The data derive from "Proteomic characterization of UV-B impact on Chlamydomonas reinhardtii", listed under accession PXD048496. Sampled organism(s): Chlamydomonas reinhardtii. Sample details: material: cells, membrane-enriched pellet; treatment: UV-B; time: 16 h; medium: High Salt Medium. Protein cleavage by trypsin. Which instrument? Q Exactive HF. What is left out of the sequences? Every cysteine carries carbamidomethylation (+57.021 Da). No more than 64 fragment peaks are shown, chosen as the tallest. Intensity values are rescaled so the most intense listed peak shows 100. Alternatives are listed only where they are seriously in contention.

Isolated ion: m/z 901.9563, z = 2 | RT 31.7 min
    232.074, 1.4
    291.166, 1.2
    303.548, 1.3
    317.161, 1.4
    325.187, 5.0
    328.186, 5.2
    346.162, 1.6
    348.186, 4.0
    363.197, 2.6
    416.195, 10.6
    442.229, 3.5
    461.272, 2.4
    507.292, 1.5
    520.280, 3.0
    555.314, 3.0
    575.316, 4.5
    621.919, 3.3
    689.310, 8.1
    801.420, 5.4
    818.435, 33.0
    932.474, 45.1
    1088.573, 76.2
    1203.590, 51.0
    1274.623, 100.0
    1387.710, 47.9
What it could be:
1) ALCAIADGVNPTTGVSTR - very likely
Modified residues: only the fixed ones
Calculated mass: 1801.8992 Da
Mass error: -0.7 ppm
Matched intensity: 87%
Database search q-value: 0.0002
Source protein: Uncharacterized protein (CHLRE_16g687300v5, A0A2K3CUL8)
Protein positions: 182-199
Observed mass: 1801.898 Da
Order not fixed by the main ion series: A1-A4, G8-V9, P11-V15, S16-R18
Fragment ions: 363.20 is y3 | 818.44 is y8 | 932.47 is y9 | 1088.57 is y11 | 1203.59 is y12 | 1274.62 is y13 | 1387.71 is y14 | 416.20 is b4 | 317.16 is a3 | 232.07 is CA internal